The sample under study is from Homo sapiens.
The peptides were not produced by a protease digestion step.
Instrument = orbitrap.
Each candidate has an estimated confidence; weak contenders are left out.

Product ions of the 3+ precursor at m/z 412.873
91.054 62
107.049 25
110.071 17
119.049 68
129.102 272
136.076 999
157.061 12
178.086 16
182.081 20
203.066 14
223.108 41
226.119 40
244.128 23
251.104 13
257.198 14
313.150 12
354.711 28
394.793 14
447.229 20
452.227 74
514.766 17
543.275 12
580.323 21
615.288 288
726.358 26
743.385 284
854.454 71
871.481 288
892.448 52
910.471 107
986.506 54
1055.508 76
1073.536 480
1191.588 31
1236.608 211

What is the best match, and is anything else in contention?
YSDKKYRNY [99%]

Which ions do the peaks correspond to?
mz,ion
182.081,y1
452.227,y3
615.288,y4
743.385,y5
871.481,y6
986.506,y7
1073.536,y8
251.104,b2
726.358,y5-NH3
854.454,y6-NH3
223.108,a2
1236.608,p
203.066,int(SD)
244.128,int(DK)
257.198,int(KK)
136.076,immonium Y

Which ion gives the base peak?
m/z 136.076: immonium Y, the immonium ion of tyrosine.

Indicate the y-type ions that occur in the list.
y1, y3, y4, y5, y6, y7 and y8.